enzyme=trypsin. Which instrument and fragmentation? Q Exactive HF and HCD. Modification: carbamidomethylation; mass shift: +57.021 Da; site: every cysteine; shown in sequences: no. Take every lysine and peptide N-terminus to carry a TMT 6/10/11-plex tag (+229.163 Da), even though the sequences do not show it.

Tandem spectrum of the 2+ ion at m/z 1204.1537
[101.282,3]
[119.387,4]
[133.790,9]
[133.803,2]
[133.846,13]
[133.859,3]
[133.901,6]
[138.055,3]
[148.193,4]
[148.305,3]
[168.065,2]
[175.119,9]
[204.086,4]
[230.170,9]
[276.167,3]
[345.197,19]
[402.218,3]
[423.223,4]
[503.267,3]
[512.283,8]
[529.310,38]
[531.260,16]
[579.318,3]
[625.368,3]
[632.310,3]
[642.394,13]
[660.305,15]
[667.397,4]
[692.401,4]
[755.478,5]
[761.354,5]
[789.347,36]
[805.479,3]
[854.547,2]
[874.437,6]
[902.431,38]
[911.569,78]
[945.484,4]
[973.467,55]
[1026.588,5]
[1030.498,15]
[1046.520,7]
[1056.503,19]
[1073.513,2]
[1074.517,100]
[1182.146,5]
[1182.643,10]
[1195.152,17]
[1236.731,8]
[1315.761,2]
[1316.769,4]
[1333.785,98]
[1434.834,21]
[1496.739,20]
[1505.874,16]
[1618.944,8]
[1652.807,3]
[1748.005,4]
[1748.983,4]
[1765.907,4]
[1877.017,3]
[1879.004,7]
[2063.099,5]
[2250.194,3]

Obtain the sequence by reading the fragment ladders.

The precursor appears at m/z 1204.1537 with charge 2+; its neutral mass is 2406.293 Da.

In the y series, reading runs from the C-terminus and begins at water plus a proton (19.018):
y1 175.119: +156.101 = R
y2 276.167: +101.048 = T
y(n) 529.310: +253.143 = possibly P + R
y(n) 642.394: +113.084 = L/I
y(n) 755.478: +113.084 = L/I
y(n) 854.547: +99.069 = V
y(n) 911.569: +57.022 = G
y(n) 1026.588: +115.019 = D
y(n) 1236.731: +210.143 = possibly L/I + P
y(n) 1333.785: +97.054 = P
y(n) 1434.834: +101.049 = T
y(n) 1505.874: +71.040 = A
y(n) 1618.944: +113.070 = L/I
y(n) 1748.005: +129.061 = E
y(n) 2063.099: +315.094 = an unassigned stretch
Step from the final y ion to the whole peptide (MH+): 344.20 = D with the terminal +229.16

In the b series, reading runs from the N-terminus and begins at a proton (1.007):
b1 345.197: +344.190 = D with the terminal +229.16
b2 402.218: +57.021 = G
b3 531.260: +129.042 = E
b4 660.305: +129.045 = E
b5 789.347: +129.042 = E
b6 902.431: +113.084 = L/I
b7 973.467: +71.036 = A
b8 1074.517: +101.050 = T
b(n) 1496.739: +422.222 = an unassigned stretch
b(n) 1765.907: +269.168 = possibly L/I + R
b(n) 1879.004: +113.097 = L/I

Sequence with mass gaps: DGEEELATP[gap 210.143]DGVLL[gap 253.143]TR. Each L may be isoleucine.

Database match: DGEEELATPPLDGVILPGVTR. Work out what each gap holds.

PL accounts for the 210.143 gap (calc. 210.137).
PGV accounts for the 253.143 gap (calc. 253.143).
Peptide mass: 2406.285 Da (calculated).

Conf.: 0.99
Peak annotations:
b8	1074.517
y13	1333.785
y9	911.569
b7	973.467
y5	529.310
b6	902.431
b5	789.347
y14	1434.834
b12	1496.739
b1	345.197
b8-H2O	1056.503
prec-H2O^2+	1195.152
b3	531.260
y15	1505.874
b4	660.305
y6	642.394
intact tag	230.170
y1	175.119
y5-NH3	512.283
y16	1618.944
y12	1236.731
a8	1046.520
b16	1879.004
a6	874.437
y7	755.478
y10	1026.588
y20	2063.099
a5	761.354
y17	1748.005
int. PPLD	423.223
b15	1765.907
y13^2+	667.397
y13-NH3	1316.769
int. PPLDGV	579.318
a3	503.267
b2	402.218
a4	632.310
y6-NH3	625.368
y2	276.167
y8	854.547